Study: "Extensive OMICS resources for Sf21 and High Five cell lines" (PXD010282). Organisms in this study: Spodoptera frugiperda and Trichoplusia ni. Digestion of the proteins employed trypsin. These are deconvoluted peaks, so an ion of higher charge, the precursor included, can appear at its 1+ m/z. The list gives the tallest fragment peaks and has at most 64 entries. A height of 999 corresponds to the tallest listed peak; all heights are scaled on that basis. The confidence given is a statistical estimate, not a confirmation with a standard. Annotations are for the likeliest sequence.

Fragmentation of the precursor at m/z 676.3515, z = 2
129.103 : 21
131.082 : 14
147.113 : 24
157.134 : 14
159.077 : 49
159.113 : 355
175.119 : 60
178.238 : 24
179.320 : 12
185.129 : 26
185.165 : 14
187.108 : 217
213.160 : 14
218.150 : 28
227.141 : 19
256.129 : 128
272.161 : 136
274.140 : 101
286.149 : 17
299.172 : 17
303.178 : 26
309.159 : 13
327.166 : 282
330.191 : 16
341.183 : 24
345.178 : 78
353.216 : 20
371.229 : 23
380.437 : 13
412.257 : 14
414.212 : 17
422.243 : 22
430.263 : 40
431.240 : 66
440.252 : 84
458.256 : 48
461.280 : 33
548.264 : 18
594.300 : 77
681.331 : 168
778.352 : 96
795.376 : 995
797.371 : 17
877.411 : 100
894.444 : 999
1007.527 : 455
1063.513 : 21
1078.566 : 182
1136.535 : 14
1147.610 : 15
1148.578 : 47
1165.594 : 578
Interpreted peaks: 175.119 is y1 +R | 303.178 is y2 +Q | 431.240 is y3 +Q | 594.300 is y4 +Y | 681.331 is y5 +S | 795.376 is y6 +N | 894.444 is y7 +V | 1007.527 is y8 +L | 1078.566 is y9 +A | 1165.594 is y10 +S | 187.108 is b2 +SV | 274.140 is b3 +S | 345.178 is b4 +A | 286.149 is y2-NH3 | 414.212 is y3-NH3 | 778.352 is y6-NH3 | 877.411 is y7-NH3 | 1148.578 is y10-NH3 | 256.129 is b3-H2O | 327.166 is b4-H2O | 440.252 is b5-H2O | 159.113 is a2 | 131.082 is int. SA-CO | 157.134 is int. AL-CO | 159.077 is int. SA | 185.129 is int. AL | 185.165 is int. LV-CO | 213.160 is int. LV | 272.161 is int. SAL | 371.229 is int. VSAL
Likeliest peptide: SVSALVNSYQQR
Probability correct: 0.99
Mods: none; Chemical formula: C57H94N18O20; Theoretical neutral mass: 1350.6892 Da; Precursor error: -0.5 ppm; Share of listed intensity explained: 92%; Cleavages seen: 10 of 11; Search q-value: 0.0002; Observed mass: 1350.688 Da; Residues whose order the peaks leave open: S1-V2